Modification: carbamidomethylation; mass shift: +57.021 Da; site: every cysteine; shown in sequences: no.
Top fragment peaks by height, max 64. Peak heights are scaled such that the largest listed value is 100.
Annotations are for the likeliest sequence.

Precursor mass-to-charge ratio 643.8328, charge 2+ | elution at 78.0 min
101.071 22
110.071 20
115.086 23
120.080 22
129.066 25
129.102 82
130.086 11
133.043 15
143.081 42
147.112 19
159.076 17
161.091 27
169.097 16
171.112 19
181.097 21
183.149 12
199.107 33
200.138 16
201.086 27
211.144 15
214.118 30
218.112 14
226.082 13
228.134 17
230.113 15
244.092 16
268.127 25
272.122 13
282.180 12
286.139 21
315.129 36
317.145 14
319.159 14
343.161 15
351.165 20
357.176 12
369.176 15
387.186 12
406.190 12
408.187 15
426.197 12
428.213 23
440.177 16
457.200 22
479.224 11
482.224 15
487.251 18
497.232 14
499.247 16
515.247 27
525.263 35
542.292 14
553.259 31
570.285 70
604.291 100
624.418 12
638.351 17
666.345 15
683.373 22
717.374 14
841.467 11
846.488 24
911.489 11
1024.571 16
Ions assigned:
- 161.091: y_2
- 218.112: y_3
- 319.159: y_4
- 406.190: y_5
- 604.291: y_7
- 717.374: y_8
- 143.081: b_2
- 214.118: b_3
- 343.161: b_4
- 457.200: b_5
- 570.285: b_6
- 683.373: b_7
- 440.177: b_5-NH3
- 553.259: b_6-NH3
- 666.345: b_7-NH3
- 115.086: a_2
- 542.292: a_6
- 230.113: internal-TGA
- 268.127: internal-PTS-H2O
- 272.122: internal-AAE
- 286.139: internal-PTS
- 315.129: internal-AEN
- 317.145: internal-STGA
- 357.176: internal-ENI
- 387.186: internal-PTST
- 428.213: internal-AENI
- 515.247: internal-PTSTGA
Best match: AAAENIIPTSTGAA
Conf.: firm
PTMs: none
Chemical formula: C54H91N15O21
Monoisotopic mass: 1285.6514 Da
Bond coverage: 10 of 13
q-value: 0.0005
Residues the ladder does not order: P8-T9

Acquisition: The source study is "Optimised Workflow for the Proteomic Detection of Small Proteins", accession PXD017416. The sample was sourced from Bacillus subtilis subsp. subtilis str. 168. It compares small protein enrichment on small-pore solid phase material, alternative proteases to trypsin (Lys-C, Arg-C, chymotrypsin) and a proteogenomic search database, and applies the protocol to cells grown under 14 conditions. Sample details: strain: 168 trp+; material: cells (intracellular proteins); extract: Lys-C digest; method: Q Exactive, HCD. Proteins were proteolysed with trypsin. Spectra were acquired by HCD fragmentation.